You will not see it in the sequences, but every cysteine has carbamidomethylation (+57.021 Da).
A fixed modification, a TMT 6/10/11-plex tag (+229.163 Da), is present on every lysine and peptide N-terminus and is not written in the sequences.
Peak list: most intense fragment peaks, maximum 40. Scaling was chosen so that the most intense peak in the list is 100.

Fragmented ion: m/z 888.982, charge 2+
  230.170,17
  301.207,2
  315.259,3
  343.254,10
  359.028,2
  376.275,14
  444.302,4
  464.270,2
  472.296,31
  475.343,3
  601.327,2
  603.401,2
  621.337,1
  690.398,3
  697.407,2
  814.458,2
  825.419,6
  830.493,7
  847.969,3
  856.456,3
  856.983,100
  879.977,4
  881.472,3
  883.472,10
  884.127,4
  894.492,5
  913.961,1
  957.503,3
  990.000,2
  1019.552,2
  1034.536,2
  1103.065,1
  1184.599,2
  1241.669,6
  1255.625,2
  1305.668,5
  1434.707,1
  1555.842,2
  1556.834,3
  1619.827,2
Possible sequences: {"LEPQADGSM(ox)QVK": "secure"}
Elemental formula: C70[13C]8H131N17[15N]2O25S | Calculated monoisotopic mass: 1775.9493 Da | Explained intensity: 80% | Bonds covered: 7 of 11 | Order not fixed by the main ion series: P3-Q4, A5-D6, G7-M9
Interpreted peaks: 230.170 is intact tag, 315.259 is a1, 343.254 is b1, 376.275 is y1, 444.302 is a2, 472.296 is b2, 475.343 is y2, 603.401 is y3, 697.407 is b4, 830.493 is y6-CH4SO, 856.983 is p-CH4SO 2+, 879.977 is p-H2O 2+, 883.472 is b6, 894.492 is y6, 1241.669 is y10-CH4SO, 1305.668 is y10, 1434.707 is y11

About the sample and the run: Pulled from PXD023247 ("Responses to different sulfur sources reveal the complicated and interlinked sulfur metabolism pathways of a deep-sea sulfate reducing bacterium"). The sample material stems from Oceanidesulfovibrio marinus. Recorded for this sample: run type: fraction series; strain: CS1; material: cells. Proteolysis: trypsin. Mass spectrometer: Q Exactive Plus. Fragmentation method: HCD.